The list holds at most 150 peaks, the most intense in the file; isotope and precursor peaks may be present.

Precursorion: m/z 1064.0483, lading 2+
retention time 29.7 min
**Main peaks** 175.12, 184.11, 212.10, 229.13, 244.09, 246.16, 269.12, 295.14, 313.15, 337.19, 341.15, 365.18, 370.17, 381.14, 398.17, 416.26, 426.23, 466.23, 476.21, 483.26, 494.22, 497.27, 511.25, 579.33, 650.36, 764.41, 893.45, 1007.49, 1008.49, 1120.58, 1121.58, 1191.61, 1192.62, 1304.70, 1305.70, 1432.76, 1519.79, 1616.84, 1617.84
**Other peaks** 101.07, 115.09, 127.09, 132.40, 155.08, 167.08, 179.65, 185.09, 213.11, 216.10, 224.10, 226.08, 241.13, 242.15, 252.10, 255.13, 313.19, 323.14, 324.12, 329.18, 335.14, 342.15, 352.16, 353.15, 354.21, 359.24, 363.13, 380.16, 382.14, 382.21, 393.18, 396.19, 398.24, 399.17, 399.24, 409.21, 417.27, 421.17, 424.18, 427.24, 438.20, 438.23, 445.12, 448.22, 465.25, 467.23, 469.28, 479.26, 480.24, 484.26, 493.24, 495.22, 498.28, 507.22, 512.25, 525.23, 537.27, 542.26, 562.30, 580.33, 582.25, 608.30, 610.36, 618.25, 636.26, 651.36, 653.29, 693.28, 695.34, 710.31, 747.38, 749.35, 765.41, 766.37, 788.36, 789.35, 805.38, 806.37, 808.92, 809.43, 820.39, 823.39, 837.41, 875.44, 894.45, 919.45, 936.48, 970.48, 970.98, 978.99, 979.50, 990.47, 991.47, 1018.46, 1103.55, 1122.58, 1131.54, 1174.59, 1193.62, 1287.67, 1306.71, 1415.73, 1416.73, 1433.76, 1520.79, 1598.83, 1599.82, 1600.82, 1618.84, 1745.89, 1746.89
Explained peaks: Q immonium (101.07); internal-GP-CO (127.09); internal-GP (155.08); internal-PS-H2O (167.08); y1 (175.12); internal-PN-CO (184.11); internal-PS (185.09); internal-PN (212.10); internal-PN isotope (213.11); internal-SQ (216.10); internal-NE-H2O (226.08); y2-NH3 (229.13); internal-QL (242.15); internal-NE (244.09); y2 (246.16); internal-GPN (269.12); internal-PSQ-H2O (295.14); internal-PSQ (313.15); internal-QLA (313.19); internal-PNE-H2O (323.14); internal-SQL (329.18); internal-PNE (341.15); internal-PNE isotope (342.15); a4 (354.21); y3 (359.24); b4-NH3 (365.18); b4 (382.21); internal-GPNE (398.17); internal-GPNE isotope (399.17); y4-NH3 (399.24); y4 (416.26); y4 isotope (417.27); internal-PSQL (426.23); internal-PSQL isotope (427.24); internal-PNEP (438.20); a5 (483.26); a5 isotope (484.26); b5-H2O (493.24); b5-NH3 (494.22); b5-NH3 isotope (495.22); internal-PSQLA (497.27); internal-PSQLA isotope (498.28); b5 (511.25); b5 isotope (512.25); internal-PNEPS (525.23); y5-NH3 (562.30); y5 (579.33); y5 isotope (580.33); b6 (608.30); internal-PSQLAI (610.36); y6 (650.36); y6 isotope (651.36); internal-PNEPSQ (653.29); b7 (695.34); y7-NH3 (747.38); y7 (764.41); y7 isotope (765.41); b8-H2O (805.38); b8-NH3 (806.37); y15(2+) (808.92); y15(2+) isotope (809.43); b8 (823.39); y8-H2O (875.44); y8 (893.45); y8 isotope (894.45); b9-NH3 (919.45); b9 (936.48); y18-NH3(2+) (970.48); y18-NH3(2+) isotope (970.98); y18(2+) (978.99); y18(2+) isotope (979.50); y9-NH3 (990.47); y9-NH3 isotope (991.47); y9 (1007.49); y9 isotope (1008.49); y10 (1120.58); y10 isotope (1121.58); y10 2nd isotope (1122.58); y11-NH3 (1174.59); y11 (1191.61); y11 isotope (1192.62); y11 2nd isotope (1193.62); y12-NH3 (1287.67); y12 (1304.70); y12 isotope (1305.70); y12 2nd isotope (1306.71); y13-NH3 (1415.73); y13-NH3 isotope (1416.73); y13 (1432.76); y13 isotope (1433.76); y14 (1519.79); y14 isotope (1520.79); y15-H2O (1598.83); y15-NH3 (1599.82); y15-NH3 isotope (1600.82); y15 (1616.84); y15 isotope (1617.84); y15 2nd isotope (1618.84); y16 (1745.89); y16 isotope (1746.89)
ID: IGPNEPSQLAINENAYGLAR 99%
Modified residues: none
Chemical formula: C92H147N27O31
Calculated monoisotopic mass: 2126.0756 Da
From protein: Fructose-bisphosphate aldolase (LOC111014312, A0A6J1CT07)
Position in protein: 149-168
Measured neutral mass: 2126.082 Da
Order not shown by the fragments: I1-G2, P3-N4

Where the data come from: Sample organism: Momordica cochinchinensis. Seed extract purified by cation exchange and size exclusion; 30 kDa SDS-PAGE band reduced, alkylated, in-gel digested with trypsin or chymotrypsin; UltiMate 3000 UHPLC with Orbitrap Elite, HCD fragmentation. Recorded for this sample: material: seed; extract: purified legumain fraction, SDS-PAGE gel band. Enzyme used for proteolysis: trypsin. Mass spectrometer LTQ Orbitrap Elite, fragmentation HCD.